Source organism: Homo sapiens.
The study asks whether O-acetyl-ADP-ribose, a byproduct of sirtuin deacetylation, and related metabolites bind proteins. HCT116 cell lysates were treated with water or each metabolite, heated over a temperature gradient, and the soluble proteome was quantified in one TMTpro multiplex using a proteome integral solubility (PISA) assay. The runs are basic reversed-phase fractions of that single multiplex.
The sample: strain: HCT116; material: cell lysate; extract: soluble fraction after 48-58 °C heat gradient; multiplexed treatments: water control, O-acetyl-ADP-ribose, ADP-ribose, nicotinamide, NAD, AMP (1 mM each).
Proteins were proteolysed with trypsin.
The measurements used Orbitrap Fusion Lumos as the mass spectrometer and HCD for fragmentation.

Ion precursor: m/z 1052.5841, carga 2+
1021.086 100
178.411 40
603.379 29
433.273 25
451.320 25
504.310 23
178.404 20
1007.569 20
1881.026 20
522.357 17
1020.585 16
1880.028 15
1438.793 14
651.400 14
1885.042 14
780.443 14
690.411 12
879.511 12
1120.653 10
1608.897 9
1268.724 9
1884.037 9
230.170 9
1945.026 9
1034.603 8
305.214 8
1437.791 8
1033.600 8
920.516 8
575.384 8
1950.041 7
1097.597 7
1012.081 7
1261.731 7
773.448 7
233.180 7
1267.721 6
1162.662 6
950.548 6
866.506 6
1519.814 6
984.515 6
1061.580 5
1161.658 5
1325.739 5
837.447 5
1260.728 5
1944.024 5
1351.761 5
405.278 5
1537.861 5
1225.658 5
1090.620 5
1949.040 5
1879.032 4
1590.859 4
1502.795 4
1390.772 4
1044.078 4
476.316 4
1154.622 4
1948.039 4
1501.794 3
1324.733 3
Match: [TMTpro]-QAVSM[Oxidation]FLGAVEEAK[TMTpro], 0.99
Mass error: +0.2 ppm
Explained intensity: 52%
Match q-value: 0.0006
Source protein: Alpha-aminoadipic semialdehyde dehydrogenase (ALDH7A1, P49419)
Residues: 376-389
Taxon: Homo sapiens
Peak annotations:
1021.086 100 <unknown>
178.411 40 <unknown>
603.379 29 <b3>
433.273 25 <b1>
451.320 25 <y1>
504.310 23 <b2>
178.404 20 <unknown>
1007.569 20 <y7>
1881.026 20 <unknown>
522.357 17 <y2>
1020.585 16 <precursor-CH4SO++>
1880.028 15 <unknown>
1438.793 14 <unknown>
651.400 14 <y3>
1885.042 14 <unknown>
780.443 14 <y4>
690.411 12 <b4>
879.511 12 <y5>
1120.653 10 <y8>
1608.897 9 <unknown>
1268.724 9 <y9 isotope>
1884.037 9 <unknown>
230.170 9 <unknown>
1945.026 9 <unknown>
1034.603 8 <b7-CH4SO isotope>
305.214 8 <whole tag>
1437.791 8 <y11-CH4SO>
1033.600 8 <b7-CH4SO>
920.516 8 <b6-CH4SO>
575.384 8 <a3>
1950.041 7 <unknown>
1097.597 7 <b7>
1012.081 7 <unknown>
1261.731 7 <b10-CH4SO isotope>
773.448 7 <b5-CH4SO>
233.180 7 <unknown>
1267.721 6 <y9>
1162.662 6 <b9-CH4SO isotope>
950.548 6 <y6>
866.506 6 <unknown>
1519.814 6 <unknown>
984.515 6 <b6>
1061.580 5 <unknown>
1161.658 5 <b9-CH4SO>
1325.739 5 <unknown>
837.447 5 <b5>
1260.728 5 <b10-CH4SO>
1944.024 5 <unknown>
1351.761 5 <unknown>
405.278 5 <a1>
1537.861 5 <unknown>
1225.658 5 <b9>
1090.620 5 <b8-CH4SO>
1949.040 5 <unknown>
1879.032 4 <unknown>
1590.859 4 <unknown>
1502.795 4 <y11 isotope>
1390.772 4 <unknown>
1044.078 4 <precursor-NH3++>
476.316 4 <a2>
1154.622 4 <b8>
1948.039 4 <unknown>
1501.794 3 <y11>
1324.733 3 <b10>